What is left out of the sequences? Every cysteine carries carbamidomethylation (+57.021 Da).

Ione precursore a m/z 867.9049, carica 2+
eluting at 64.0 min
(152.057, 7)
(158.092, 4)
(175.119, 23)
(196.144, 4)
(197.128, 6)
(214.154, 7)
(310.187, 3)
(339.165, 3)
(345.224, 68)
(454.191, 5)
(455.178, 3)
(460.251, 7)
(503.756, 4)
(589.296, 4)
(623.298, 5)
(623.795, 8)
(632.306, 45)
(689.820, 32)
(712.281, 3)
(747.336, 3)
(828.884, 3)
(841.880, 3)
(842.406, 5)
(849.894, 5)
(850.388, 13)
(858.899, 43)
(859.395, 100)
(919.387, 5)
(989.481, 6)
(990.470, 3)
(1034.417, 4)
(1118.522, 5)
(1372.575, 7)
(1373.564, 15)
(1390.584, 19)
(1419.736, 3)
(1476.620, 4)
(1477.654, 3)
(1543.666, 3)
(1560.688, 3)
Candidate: QLDDQEFNREDGLR
Estimated confidence: 0.99
Molecular formula: C71H111N23O28
Theoretical neutral mass: 1733.7969 Da
Error: -0.9 ppm
Intensity explained: 88%
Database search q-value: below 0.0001
Protein: Lipoprotein, putative (SPO1320, Q5LTU2)
Organism: Ruegeria pomeroyi
Observed mass: 1733.795 Da
Stretches of unproven order: Q1-L2, Q5-E6, F7-R9, G12-L13
Peak assignments:
158.092,y1-NH3
175.119,y1
214.154,a2
339.165,b3-H2O
345.224,y3
454.191,b4-H2O
455.178,b4-NH3
460.251,y4
503.756,y8^2+
589.296,y5
623.298,y10-H2O^2+
623.795,y10-NH3^2+
632.306,y10^2+
689.820,y11^2+
712.281,b6-NH3
747.336,y12^2+
842.406,y7-NH3
858.899,parent-H2O^2+
859.395,parent-NH3^2+
989.481,y8-NH3
1118.522,y9-NH3
1372.575,b11-H2O
1373.564,b11-NH3
1390.584,b11
1476.620,y12-NH3
1543.666,b13-NH3
1560.688,b13

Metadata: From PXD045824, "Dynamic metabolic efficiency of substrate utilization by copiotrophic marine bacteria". Organisms in this study: Alteromonas macleodii and Ruegeria pomeroyi DSS-3. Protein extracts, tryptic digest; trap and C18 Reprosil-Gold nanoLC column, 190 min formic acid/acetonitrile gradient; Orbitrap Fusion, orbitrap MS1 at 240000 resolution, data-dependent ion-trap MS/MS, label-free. Recorded for this sample: strain: DSS-3; material: cells; medium: glucose + acetate. Enzyme: trypsin. The instrument was Orbitrap Fusion.